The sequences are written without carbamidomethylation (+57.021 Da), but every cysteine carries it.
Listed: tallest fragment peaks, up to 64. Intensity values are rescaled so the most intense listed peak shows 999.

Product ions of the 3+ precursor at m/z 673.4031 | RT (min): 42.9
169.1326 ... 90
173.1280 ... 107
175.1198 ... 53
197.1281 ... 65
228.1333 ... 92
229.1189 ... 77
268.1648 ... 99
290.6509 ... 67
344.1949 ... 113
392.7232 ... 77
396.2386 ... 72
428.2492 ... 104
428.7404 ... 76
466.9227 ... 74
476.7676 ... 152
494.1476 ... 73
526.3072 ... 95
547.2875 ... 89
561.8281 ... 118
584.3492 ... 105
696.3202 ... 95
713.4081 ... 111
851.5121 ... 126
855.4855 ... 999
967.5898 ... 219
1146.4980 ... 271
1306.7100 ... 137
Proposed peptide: AAPRPPPPAPVAALKPAVAQV
Match confidence: fairly confident
Chemical formula: C94H156N26O23
Precursor error: +1.9 ppm
Share of listed intensity explained: 69%
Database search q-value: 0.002
From protein: Dihydrolipoyllysine-residue succinyltransferase component of 2-oxoglutarate dehydrogenase complex, mitochondrial (Dlst, Q9VGQ1)
Position in protein: 202-222
Termini: one end was not made by the enzyme
Residues the ladder does not order: A1-R4, A13-K15, P16-V18, A19-V21
Assigned peaks: 584.3492 -> y6, 967.5898 -> y10, 396.2386 -> b4, 344.1949 -> b7++, 392.7232 -> b8++, 855.4855 -> b9, 428.2492 -> b9++, 476.7676 -> b10++, 526.3072 -> b11++, 561.8281 -> b12++, 851.5121 -> b18++, 228.1333 -> y2-H2O, 229.1189 -> y2-NH3, 169.1326 -> int(PV-CO), 197.1281 -> int(PV), 268.1648 -> int(APV)

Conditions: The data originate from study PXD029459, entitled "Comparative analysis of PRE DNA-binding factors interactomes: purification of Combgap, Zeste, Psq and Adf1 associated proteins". This one is from Drosophila melanogaster. The sample was digested using trypsin. Measurements were performed with Orbitrap Fusion Lumos as the instrument.